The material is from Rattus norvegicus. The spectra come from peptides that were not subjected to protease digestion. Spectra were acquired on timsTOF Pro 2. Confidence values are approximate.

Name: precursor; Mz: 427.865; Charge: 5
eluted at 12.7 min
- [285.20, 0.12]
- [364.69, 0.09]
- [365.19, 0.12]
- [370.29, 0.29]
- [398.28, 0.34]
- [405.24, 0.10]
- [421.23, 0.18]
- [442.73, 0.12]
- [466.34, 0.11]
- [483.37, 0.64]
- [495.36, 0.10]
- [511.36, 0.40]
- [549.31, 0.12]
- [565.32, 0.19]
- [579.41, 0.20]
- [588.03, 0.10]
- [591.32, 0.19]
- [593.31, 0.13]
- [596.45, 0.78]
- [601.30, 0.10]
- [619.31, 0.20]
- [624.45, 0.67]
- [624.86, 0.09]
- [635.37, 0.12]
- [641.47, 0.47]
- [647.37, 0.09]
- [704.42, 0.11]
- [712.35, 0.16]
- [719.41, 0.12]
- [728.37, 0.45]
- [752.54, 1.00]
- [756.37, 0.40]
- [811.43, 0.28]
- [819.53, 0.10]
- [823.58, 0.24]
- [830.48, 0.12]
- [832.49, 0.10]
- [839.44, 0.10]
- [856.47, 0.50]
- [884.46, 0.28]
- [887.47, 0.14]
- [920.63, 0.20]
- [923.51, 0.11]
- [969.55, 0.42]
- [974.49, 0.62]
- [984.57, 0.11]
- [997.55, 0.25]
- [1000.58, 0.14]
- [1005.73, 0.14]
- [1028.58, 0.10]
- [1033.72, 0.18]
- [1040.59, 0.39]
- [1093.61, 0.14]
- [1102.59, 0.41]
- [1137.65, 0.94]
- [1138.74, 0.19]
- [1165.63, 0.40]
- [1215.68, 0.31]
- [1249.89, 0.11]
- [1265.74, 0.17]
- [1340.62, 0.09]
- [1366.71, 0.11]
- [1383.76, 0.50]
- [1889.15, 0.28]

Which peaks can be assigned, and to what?
- 811.43: y7
- 974.49: y8
- 1102.59: y9
- 1215.68: y10
- 1383.76: y12
- 285.20: b2
- 398.28: b3
- 511.36: b4
- 624.45: b5
- 752.54: b6
- 920.63: b8
- 1033.72: b9
- 370.29: a3
- 483.37: a4
- 596.45: a5
- 1005.73: a9
- 405.24: internal IKY
- 549.31: internal KYTR

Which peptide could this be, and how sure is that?
RKLILKPAIKYTRPTHLS - 99%

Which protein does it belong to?
Microtubule-associated protein 2 (Map2, P15146), residues 1490 to 1507.

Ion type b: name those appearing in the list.
b2, b3, b4, b5, b6, b8 and b9.

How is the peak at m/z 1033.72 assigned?
The identity of the m/z 1033.72 peak is b9: the first 9 residues (RKLILKPAI), charge 1+.